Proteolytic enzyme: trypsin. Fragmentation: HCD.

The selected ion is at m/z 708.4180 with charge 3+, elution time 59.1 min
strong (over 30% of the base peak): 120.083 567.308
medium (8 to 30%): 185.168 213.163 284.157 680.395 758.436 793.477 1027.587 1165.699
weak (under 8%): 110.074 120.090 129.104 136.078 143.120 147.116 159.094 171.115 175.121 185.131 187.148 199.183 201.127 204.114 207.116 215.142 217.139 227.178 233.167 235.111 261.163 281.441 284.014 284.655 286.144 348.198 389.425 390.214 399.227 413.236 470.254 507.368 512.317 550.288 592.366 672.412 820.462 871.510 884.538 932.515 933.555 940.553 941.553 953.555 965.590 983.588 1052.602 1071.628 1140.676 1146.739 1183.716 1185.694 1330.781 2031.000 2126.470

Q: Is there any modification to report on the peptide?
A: Negative.

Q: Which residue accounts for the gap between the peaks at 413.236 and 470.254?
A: The gap comes to 57.018. The residue that fits is glycine (G), residue mass 57.021.

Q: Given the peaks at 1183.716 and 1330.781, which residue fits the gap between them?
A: Taking the difference yields 147.065, in agreement with phenylalanine (F), residue mass 147.068.

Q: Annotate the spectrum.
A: 175.121 -> y1, 413.236 -> y3, 470.254 -> y4, 567.308 -> y5, 284.157 -> y5²⁺, 680.395 -> y6, 793.477 -> y7, 940.553 -> y8, 1027.587 -> y9, 1140.676 -> y10, 213.163 -> b2, 399.227 -> b4, 512.317 -> b5, 983.588 -> b9, 1183.716 -> b11, 592.366 -> b11²⁺, 1330.781 -> b12, 550.288 -> y5-NH3, 965.590 -> b9-H2O, 1165.699 -> b11-H2O, 185.168 -> a2, 187.148 -> internal-TL-CO, 199.183 -> internal-LL-CO, 201.127 -> internal-LS, 207.116 -> internal-SF-CO, 215.142 -> internal-TL, 227.178 -> internal-LL, 233.167 -> internal-FL-CO, 235.111 -> internal-SF, 261.163 -> internal-FL, 286.144 -> internal-VGE, 348.198 -> internal-LSF, 110.074 -> H immonium, 120.083 -> F immonium, 941.553 -> y8 13C

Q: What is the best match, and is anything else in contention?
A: LVGEIKETLLSFLLPGHTR [very strong]

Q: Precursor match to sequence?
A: The error is +8.1 ppm relative to the theoretical m/z of 708.4123.

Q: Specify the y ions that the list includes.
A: y1, y3, y4, y5, y6, y7, y8, y9 and y10.

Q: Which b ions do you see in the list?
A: b2, b4, b5, b9, b11 and b12.

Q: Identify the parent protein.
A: T-complex protein 11-like protein 1 (TCP11L1, Q9NUJ3), residues 133 to 151.